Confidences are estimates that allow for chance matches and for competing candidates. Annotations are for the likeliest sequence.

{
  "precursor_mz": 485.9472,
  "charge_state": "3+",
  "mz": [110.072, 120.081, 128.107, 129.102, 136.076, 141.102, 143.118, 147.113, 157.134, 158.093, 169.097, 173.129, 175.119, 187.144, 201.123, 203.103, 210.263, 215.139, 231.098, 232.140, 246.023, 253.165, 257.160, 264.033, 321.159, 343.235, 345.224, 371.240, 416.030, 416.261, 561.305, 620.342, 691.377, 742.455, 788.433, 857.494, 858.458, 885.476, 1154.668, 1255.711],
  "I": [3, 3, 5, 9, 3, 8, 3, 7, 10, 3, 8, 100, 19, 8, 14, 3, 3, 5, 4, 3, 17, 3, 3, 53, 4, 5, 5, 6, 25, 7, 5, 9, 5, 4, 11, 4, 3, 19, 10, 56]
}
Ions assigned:
175.119,y1 +R
345.224,y3 +AV
416.261,y4 +A
788.433,y8
885.476,y9 +P
1154.668,y11 +LR
1255.711,y12 +T
201.123,b2 +SL
158.093,y1-NH3
257.160,y2-NH3
173.129,a2
187.144,internal-LT-CO
215.139,internal-LT
371.240,internal-TLR
Likeliest peptide: SLTLRPE(me)GTAAAVR (0.85) or other (0.15)
Formula: C62H110N20O20 | Precursor mass error: -0.5 ppm | Protein match: Histidine--tRNA ligase (hisS, O32039) | Location: 75-88 | Observed mass: 1454.820 Da

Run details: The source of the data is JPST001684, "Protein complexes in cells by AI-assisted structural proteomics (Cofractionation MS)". The origin of the sample is Bacillus subtilis subsp. subtilis str. 168. The enzyme used for digestion was trypsin. Acquired on Q Exactive.